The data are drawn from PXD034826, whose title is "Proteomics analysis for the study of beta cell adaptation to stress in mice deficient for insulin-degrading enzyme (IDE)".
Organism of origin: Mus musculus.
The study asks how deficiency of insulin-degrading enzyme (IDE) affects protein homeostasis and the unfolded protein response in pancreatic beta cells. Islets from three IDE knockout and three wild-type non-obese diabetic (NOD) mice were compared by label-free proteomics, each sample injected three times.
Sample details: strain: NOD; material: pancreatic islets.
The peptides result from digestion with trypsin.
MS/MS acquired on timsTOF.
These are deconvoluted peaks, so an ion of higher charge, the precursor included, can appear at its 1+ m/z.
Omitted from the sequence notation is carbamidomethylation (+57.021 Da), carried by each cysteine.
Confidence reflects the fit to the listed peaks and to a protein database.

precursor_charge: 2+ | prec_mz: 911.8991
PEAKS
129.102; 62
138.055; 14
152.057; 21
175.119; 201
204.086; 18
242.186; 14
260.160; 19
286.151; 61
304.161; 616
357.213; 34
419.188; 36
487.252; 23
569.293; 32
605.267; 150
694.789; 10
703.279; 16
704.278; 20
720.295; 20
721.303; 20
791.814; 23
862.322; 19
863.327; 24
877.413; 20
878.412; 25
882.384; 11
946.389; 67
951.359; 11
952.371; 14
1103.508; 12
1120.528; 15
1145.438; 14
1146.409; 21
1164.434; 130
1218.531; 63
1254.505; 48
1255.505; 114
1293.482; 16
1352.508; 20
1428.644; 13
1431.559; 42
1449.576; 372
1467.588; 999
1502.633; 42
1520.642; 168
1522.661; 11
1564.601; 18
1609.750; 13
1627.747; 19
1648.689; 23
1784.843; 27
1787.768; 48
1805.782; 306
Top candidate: no confident match